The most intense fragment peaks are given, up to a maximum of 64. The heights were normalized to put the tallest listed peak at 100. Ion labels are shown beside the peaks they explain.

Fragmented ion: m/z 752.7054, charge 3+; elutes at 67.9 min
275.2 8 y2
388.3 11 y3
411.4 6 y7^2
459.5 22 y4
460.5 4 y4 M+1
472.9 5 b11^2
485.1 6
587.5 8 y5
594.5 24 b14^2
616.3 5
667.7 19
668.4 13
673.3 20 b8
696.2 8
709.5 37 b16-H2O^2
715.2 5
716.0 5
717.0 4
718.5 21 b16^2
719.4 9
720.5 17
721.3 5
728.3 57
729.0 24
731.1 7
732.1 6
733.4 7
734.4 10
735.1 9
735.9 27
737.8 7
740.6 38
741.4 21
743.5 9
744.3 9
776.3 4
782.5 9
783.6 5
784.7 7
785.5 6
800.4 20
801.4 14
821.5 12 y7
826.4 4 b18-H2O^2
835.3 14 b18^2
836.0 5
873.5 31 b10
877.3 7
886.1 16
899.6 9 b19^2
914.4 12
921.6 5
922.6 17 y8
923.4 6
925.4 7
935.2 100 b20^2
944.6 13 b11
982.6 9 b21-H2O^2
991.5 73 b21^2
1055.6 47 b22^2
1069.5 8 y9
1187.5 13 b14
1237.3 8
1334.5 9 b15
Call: PGGGM[+15.9949]SGITVAGDAFTAYQALQK
Assignment confidence: very strong, 98%
Mods: oxidation on M5 | Elemental formula: C98H154N26O33S | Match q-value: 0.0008

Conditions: The sample was obtained from Magallana gigas. Sample conditions: material: gill mitochondria. Digest: trypsin. The spectra were recorded with CID fragmentation. Fragment tolerance: 0.5 m/z.